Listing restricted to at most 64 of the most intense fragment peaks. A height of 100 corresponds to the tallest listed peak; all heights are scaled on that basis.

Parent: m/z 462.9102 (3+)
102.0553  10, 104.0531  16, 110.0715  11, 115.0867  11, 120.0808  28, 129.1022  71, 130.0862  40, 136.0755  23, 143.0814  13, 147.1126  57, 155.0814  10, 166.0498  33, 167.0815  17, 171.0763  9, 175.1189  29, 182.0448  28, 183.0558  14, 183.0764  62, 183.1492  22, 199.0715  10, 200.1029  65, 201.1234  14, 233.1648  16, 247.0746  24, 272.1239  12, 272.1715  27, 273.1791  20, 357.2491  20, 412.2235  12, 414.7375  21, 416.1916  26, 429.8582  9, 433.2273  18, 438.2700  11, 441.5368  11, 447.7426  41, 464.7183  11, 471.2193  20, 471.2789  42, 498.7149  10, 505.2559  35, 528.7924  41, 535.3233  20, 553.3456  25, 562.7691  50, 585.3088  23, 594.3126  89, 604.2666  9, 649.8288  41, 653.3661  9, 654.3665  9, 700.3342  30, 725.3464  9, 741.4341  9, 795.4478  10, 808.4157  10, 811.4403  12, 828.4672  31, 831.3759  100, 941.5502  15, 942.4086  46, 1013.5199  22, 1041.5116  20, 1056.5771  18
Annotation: {"104.05": "immonium M", "129.10": "y1-H2O", "130.09": "y1-NH3", "147.11": "y1", "183.08": "b2-NH3", "200.10": "b2", "357.25": "y3", "414.74": "y8^2", "471.28": "y9^2", "528.79": "y10^2", "585.31": "y11-H2O^2", "594.31": "y11^2", "649.83": "y12-NH3^2", "741.43": "y7", "811.44": "y8-NH3", "828.47": "y8", "941.55": "y9", "1056.58": "y10"}
Likeliest peptide: AQMDLSGRGNPIK - near certain, 99%
Modified residues: none | Chemical formula: C57H99N19O19S | Monoisotopic mass: 1385.7085 Da | Precursor error: +0.2 ppm | Share of listed intensity explained: 41% | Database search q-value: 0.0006 | From protein: Coagulation factor XIII A chain (F13A1, P00488) | Location: 246-258 | Order not fixed by the main ion series: A1-Q2, G7-N10, P11-I12

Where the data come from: The sample under study is from Homo sapiens. Digestion protease: trypsin. For these measurements the instrument was Q Exactive and fragmentation was done by HCD.